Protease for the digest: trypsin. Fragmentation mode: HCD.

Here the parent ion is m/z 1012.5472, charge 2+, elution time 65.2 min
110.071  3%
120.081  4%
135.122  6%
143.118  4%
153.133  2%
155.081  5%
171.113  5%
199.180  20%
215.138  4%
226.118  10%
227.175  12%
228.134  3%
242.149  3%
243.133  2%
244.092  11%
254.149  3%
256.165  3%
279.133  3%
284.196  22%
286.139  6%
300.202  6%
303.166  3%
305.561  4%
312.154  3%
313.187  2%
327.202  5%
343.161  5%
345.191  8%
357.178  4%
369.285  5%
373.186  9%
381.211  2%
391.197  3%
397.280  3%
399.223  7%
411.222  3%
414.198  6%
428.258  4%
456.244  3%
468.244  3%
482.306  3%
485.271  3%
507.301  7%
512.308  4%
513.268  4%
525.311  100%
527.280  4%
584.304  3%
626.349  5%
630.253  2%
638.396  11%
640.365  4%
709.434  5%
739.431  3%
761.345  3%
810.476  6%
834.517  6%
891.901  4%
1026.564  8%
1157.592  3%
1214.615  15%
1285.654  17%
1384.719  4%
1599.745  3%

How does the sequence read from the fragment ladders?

Since the precursor at m/z 1012.5472 has charge 2+, its neutral mass is 2023.080 Da.

y ions: C-terminus first, starting mass water plus a proton (19.018):
y1 153.133: +134.115 = K(+6.02)
y2 300.202: +147.069 = F
y? 428.258: +128.056 = a gap that could be Q, or A + G
y? 525.311: +97.053 = P
y? 638.396: +113.085 = L/I
y? 709.434: +71.038 = A
y? 1026.564: +317.130 = a gap that could be M + W
y? 1157.592: +131.028 = M
y? 1285.654: +128.062 = a gap that could be Q, or A + G
y? 1384.719: +99.065 = V
Final y -> MH+: 639.37 = a gap of unknown composition

With a proton (1.007) as the starting point, the b ladder from the N-terminus reads:
b2 227.175: +226.168 = maybe L/I + L/I
b3 284.196: +57.021 = G
b4 397.280: +113.084 = L/I
b5 512.308: +115.028 = D
b6 640.365: +128.057 = Q
b7 739.431: +99.066 = V
b8 810.476: +71.045 = A
b? 1214.615: +404.139 = a gap of unknown composition

Across the two ladders, b 810.476 to the complement of y 1157.592: 57.03 = G
Across the two ladders, b 1214.615 to the complement of y 1026.564: 216.08 = a gap that could be D + T, or E + S
Across the two ladders, b 1214.615 to the complement of y 709.434: 101.05 = T

Together the steps give (226.168 Da)GLDQVAGM(216.08 Da)TALP(128.056 Da)FK[Label:13C(6)], with each open stretch written as its mass. L stands for leucine or isoleucine, which have the same mass.

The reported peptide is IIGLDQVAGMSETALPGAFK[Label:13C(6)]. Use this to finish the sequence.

- II: calculated 226.168, observed 226.168
- SE: calculated 216.075, observed 216.08
- GA: calculated 128.059, observed 128.056
The whole peptide comes to 2023.076 Da, against 2023.080 measured.

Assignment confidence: 0.99
What each peak is: Imm-F at 120.081; y1-18 at 135.122; internal IG-28 at 143.118; y1 at 153.133; internal PG at 155.081; internal IG at 171.113; a2 at 199.180; internal PGA at 226.118; b2 at 227.175; internal QV at 228.134; internal DQ at 244.092; b3 at 284.196; internal GLD at 286.139; y2 at 300.202; internal DQV at 343.161; internal LDQ at 357.178; a4 at 369.285; internal PGAF at 373.186; b4 at 397.280; internal IGLD at 399.223; internal GLDQ at 414.198; y4 at 428.258; internal LDQV at 456.244; b5 at 512.308; y5 at 525.311; y6 at 638.396; b6 at 640.365; y7 at 709.434; b7 at 739.431; b8 at 810.476; y10 at 1026.564; y11 at 1157.592; b12 at 1214.615; y13 at 1285.654; y14 at 1384.719